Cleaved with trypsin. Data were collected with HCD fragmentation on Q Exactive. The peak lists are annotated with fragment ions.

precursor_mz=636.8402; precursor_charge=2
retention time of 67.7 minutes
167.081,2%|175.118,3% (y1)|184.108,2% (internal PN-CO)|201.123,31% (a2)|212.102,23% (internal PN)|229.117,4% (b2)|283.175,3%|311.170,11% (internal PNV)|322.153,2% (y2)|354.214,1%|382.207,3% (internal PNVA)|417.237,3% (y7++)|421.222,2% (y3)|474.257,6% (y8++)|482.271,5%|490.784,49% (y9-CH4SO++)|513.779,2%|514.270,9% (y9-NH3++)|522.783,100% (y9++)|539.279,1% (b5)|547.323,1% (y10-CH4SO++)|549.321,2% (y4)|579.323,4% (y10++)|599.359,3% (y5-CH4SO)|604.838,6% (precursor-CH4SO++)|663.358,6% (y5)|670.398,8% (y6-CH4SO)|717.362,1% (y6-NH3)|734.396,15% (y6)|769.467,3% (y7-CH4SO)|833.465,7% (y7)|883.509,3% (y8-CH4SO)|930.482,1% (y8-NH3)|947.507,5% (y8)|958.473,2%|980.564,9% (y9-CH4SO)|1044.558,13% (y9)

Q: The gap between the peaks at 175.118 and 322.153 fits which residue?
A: The residue matching the gap of 147.035 is methionine (M) with oxidation, residue mass 147.035.

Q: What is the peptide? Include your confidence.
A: DIPNVANKVM[Oxidation]R (prob. 99%)

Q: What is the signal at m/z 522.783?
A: m/z 522.783 is assigned as y9++, that is, the last 9 residues (PNVANKVMR), charge 2+.

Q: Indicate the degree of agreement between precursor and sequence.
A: Using the theoretical m/z of 636.8401, one obtains an error of +0.2 ppm.

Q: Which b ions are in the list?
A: b2 and b5.